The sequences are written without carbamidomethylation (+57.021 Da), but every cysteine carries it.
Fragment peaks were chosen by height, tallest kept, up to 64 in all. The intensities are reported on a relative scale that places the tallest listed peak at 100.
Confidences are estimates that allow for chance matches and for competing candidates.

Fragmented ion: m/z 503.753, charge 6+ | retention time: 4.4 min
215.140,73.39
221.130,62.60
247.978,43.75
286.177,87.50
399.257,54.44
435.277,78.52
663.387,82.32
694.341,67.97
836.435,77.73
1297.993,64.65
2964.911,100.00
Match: TIALVGLGDQDTYSETFAEGIFHIYEK
Probability: 60%
Competing matches: none
Fragment matches:
215.140  b2
286.177  b3
399.257  b4
836.435  y6

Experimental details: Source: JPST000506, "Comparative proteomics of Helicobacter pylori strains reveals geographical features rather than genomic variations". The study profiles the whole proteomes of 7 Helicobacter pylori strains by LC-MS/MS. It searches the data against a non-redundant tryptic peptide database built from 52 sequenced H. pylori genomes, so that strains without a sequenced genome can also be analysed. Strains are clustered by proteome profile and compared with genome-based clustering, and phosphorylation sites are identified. Sample details: organism: Helicobacter pylori. Digested with trypsin.